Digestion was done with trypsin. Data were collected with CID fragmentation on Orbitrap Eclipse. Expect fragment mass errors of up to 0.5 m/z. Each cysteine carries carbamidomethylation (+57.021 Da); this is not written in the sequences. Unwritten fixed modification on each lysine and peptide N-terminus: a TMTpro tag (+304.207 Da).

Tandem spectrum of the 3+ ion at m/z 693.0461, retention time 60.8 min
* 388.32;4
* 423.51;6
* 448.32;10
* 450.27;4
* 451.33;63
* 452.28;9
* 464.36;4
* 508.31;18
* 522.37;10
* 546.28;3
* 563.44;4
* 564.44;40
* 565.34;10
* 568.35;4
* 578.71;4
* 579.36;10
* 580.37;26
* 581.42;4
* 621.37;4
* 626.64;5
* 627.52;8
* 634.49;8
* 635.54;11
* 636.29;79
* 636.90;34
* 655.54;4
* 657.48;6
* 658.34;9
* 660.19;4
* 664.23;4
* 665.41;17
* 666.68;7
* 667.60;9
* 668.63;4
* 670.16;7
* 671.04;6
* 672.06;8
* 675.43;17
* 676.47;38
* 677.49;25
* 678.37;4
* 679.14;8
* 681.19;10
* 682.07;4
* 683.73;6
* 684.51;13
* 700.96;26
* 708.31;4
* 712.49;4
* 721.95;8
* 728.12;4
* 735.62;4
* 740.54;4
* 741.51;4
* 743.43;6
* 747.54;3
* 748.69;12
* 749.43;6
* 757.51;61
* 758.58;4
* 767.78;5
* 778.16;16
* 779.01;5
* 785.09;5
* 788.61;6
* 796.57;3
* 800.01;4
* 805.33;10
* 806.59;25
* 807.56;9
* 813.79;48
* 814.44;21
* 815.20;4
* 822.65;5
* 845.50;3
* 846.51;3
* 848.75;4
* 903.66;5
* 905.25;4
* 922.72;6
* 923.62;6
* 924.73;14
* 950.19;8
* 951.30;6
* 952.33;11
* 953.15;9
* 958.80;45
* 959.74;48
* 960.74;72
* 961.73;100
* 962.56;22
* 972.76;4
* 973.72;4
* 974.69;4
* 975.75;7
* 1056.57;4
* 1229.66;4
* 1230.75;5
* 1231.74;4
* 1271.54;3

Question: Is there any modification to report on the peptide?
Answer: Nope.

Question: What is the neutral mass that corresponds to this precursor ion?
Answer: The value is 2076.116 Da, the product of (m/z − 1.00728) and 3.

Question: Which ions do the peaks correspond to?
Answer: 448.32 b5(2+); 451.33 y1; 452.28 y1 M+1; 564.44 y2; 565.34 y2 M+1; 627.52 b8-18(2+); 636.29 b8(2+); 700.96 b9(2+); 743.43 y10(2+); 757.51 b10(2+); 806.59 y4; 807.56 y4 M+1; 813.79 b11(2+); 1271.54 b8

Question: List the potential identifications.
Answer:
1) MRSSENFDELLK (almost certain)

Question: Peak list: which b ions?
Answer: b5, b8, b9, b10 and b11.

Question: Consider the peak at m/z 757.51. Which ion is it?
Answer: m/z 757.51, ion b10(2+), the first 10 residues (MRSSENFDEL), charge 2+.

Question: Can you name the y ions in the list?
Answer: y1, y2, y4 and y10.